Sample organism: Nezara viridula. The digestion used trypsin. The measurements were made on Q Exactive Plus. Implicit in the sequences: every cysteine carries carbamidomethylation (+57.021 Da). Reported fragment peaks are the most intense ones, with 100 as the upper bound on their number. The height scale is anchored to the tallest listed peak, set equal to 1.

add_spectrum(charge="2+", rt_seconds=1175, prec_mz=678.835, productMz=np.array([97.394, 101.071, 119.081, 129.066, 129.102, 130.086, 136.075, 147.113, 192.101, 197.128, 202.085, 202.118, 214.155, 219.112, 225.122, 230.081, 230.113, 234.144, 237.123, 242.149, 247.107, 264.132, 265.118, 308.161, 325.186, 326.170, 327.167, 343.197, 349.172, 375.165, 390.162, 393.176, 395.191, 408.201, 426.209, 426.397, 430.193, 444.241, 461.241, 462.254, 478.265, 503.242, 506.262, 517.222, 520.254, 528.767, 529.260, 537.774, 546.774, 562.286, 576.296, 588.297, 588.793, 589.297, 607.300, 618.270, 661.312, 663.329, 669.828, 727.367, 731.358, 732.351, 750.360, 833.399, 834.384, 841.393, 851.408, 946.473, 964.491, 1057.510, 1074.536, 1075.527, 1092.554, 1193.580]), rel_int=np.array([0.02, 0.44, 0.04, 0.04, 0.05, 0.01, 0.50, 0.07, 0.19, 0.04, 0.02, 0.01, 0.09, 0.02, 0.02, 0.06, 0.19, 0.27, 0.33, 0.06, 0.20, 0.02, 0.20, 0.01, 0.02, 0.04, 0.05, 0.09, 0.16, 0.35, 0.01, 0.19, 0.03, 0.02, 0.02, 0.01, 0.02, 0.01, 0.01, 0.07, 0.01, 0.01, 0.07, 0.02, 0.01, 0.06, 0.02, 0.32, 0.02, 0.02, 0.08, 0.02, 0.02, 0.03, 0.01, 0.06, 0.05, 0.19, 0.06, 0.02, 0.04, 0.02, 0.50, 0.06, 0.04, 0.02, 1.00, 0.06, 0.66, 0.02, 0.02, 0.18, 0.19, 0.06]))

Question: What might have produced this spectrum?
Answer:
1. YTQLTSSNLDSK - firm

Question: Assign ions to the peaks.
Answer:
ion	m/z
immonium Q	101.071
y1-H2O	129.102
y1-NH3	130.086
immonium Y	136.075
y1	147.113
internal-TQ-CO	202.118
internal-QL-CO	214.155
internal-TQ	230.113
y2	234.144
a2	237.123
internal-QL	242.149
b2-H2O	247.107
b2	265.118
internal-TQL-H2O	325.186
internal-TQL	343.197
y3	349.172
b3-H2O	375.165
internal-TSSN	390.162
b3	393.176
y8(2+)	426.209
internal-SNLD	430.193
y4-H2O	444.241
y4	462.254
a4	478.265
b4	506.262
y10-H2O(2+)	537.774
y10(2+)	546.774
y5	576.296
y11-H2O(2+)	588.297
y11-NH3(2+)	588.793
b5-H2O	589.297
y6	663.329
precursor-H2O(2+)	669.828
y7-H2O	732.351
y7	750.360
y8-H2O	833.399
y8-NH3	834.384
y8	851.408
y9-H2O	946.473
y9	964.491
y10-H2O	1074.536
y10-NH3	1075.527
y10	1092.554

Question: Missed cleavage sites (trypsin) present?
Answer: There are none.

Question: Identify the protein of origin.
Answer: Small ribosomal subunit protein uS13 (NEZAVI_LOCUS52, A0A9P0E1R1), residues 95 to 106.